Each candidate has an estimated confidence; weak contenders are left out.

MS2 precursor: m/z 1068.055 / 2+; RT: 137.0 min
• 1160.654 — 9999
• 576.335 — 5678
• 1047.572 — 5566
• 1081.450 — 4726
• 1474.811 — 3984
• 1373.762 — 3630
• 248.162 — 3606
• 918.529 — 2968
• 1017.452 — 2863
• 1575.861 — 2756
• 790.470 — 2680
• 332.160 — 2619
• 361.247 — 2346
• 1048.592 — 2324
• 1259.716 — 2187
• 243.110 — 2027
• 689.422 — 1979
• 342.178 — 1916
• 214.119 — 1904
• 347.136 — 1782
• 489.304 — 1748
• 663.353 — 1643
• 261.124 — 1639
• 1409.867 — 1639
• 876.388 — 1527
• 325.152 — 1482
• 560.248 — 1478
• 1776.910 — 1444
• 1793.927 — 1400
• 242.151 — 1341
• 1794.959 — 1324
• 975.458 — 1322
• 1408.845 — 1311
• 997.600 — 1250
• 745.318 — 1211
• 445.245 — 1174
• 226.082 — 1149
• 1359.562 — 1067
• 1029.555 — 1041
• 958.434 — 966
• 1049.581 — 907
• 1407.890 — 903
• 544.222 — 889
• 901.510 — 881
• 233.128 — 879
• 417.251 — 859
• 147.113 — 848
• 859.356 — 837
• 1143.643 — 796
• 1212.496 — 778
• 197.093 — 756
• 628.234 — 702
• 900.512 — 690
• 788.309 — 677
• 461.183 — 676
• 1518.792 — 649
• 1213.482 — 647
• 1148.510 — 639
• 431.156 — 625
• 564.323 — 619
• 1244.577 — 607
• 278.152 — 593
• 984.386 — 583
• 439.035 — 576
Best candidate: VNQW[Dioxidation]TTNVLEQTLSQLTK - 90%
Intensity explained: 66%
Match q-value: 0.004
Measured neutral mass: 2134.095 Da
Identified fragments: 147.113 (y(1)), 197.093 (b(2)-NH3), 214.119 (b(2)), 242.151 (internal QL), 243.110 (internal NQ), 248.162 (y(2)), 325.152 (b(3)-NH3), 342.178 (b(3)), 347.136 (internal QW[Dioxidation]), 361.247 (y(3)), 489.304 (y(4)), 560.248 (b(4)), 576.335 (y(5)), 689.422 (y(6)), 745.318 (b(6)-NH3), 790.470 (y(7)), 859.356 (b(7)-NH3), 876.388 (b(7)), 900.512 (y(8)-H2O), 901.510 (y(8)-NH3), 918.529 (y(8)), 958.434 (b(8)-NH3), 975.458 (b(8)), 1029.555 (y(9)-H2O), 1047.572 (y(9)), 1160.654 (y(10)), 1259.716 (y(11)), 1373.762 (y(12)), 1474.811 (y(13)), 1575.861 (y(14)), 1776.910 (y(15)-NH3), 1793.927 (y(15))

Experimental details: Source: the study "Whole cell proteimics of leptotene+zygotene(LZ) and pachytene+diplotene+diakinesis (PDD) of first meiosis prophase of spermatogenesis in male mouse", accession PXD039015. The sample was obtained from Mus musculus. Cleaved with trypsin. Instrument: Q Exactive Plus (fragmentation by HCD).